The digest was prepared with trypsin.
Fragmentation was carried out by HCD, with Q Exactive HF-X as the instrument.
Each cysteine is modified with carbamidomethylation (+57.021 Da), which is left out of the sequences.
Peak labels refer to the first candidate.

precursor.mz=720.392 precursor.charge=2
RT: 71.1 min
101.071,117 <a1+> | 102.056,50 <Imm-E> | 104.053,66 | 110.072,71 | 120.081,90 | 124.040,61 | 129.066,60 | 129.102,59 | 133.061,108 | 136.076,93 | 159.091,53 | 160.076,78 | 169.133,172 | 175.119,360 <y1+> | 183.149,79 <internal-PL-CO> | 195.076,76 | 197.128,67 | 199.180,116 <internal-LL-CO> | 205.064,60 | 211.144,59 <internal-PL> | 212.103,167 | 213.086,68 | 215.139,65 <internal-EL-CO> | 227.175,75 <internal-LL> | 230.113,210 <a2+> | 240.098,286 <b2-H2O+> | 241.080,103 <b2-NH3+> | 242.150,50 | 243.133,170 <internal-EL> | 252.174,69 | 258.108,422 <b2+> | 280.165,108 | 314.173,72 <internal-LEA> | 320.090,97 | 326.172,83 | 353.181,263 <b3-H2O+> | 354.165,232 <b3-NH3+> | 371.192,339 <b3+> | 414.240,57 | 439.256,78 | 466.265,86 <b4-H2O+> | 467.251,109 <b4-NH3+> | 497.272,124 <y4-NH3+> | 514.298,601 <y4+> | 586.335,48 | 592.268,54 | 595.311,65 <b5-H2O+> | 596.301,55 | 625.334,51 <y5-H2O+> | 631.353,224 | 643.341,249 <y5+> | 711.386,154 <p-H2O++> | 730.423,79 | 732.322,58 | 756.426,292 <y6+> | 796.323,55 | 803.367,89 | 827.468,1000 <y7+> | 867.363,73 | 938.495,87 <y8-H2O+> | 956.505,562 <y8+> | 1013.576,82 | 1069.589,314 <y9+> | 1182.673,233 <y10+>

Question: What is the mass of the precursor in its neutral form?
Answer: Take the m/z, subtract 1.00728, multiply what remains by 2, and you get 1438.769 Da.

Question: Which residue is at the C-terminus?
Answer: That is arginine (R).

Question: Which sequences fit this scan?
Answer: QELLEAIEPLER
Probability: 99%